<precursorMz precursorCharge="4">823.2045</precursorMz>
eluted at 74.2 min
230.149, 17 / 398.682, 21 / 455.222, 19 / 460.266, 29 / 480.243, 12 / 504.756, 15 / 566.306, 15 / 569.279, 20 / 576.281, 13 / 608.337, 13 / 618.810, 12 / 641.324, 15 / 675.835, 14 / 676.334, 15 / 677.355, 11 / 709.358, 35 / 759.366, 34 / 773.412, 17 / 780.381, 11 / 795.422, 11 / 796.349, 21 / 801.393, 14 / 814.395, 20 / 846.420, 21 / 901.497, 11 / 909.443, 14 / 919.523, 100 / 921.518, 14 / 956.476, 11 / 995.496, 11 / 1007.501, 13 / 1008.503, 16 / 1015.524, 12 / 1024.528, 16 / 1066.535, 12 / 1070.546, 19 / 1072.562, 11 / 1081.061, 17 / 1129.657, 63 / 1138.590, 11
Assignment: TKENDAHLVEVNLNNIKNIPIPTLKDFAK as its M+1 isotope (confidence 0.70) or TKENDAHLVEVNLNNIKN[Deamidated]IPIPTLKDFAK (confidence 0.15)
Assigned peaks (top candidate): 230.149: b2; 398.682: b7++; 455.222: b8++; 460.266: y8++; 480.243: y4; 504.756: b9++; 569.279: b10++; 608.337: y5; 618.810: b11++; 675.835: b12++; 676.334: b12++ isotope; 780.381: b14-H2O++; 796.349: b7; 846.420: b15++; 909.443: b8; 919.523: y8; 1008.503: b9; 1015.524: b18-NH3++; 1129.657: y10

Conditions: Biological source: Homo sapiens. Experimental condition: clinical group: rheumatoid arthritis; material: CD14+ monocytes; method: LC-MS/MS Q Exactive. Peptides were generated by digestion with trypsin. How were the ions fragmented? By HCD.